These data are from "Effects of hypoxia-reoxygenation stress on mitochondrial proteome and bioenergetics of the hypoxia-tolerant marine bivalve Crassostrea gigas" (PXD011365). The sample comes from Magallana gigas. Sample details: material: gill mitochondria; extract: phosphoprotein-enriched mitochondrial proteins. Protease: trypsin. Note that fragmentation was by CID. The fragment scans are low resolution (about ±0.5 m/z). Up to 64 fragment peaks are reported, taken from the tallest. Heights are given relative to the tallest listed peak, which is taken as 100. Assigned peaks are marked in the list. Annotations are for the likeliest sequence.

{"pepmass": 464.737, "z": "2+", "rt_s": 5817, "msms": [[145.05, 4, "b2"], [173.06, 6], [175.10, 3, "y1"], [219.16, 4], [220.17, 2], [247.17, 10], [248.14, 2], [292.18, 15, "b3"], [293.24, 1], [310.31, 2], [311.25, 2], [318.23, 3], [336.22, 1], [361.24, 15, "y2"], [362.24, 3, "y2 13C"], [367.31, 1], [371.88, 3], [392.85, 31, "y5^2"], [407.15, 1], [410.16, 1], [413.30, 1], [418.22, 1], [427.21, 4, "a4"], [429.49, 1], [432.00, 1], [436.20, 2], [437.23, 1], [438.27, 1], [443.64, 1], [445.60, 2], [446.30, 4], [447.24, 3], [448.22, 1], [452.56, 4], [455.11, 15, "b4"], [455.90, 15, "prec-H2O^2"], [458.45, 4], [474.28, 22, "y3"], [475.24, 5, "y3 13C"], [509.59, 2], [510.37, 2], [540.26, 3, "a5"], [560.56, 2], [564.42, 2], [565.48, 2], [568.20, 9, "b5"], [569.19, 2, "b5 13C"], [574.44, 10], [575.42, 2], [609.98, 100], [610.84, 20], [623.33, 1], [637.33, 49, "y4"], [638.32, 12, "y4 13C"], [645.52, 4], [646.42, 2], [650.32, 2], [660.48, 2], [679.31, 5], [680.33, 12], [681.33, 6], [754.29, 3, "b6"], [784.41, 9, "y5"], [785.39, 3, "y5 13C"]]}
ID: SGFYIWR, firm
Modifications: none | Chemical formula: C46H61N11O10 | Calculated monoisotopic mass: 927.4603 Da | Intensity explained: 47% | Precursor neutral mass: 927.459 Da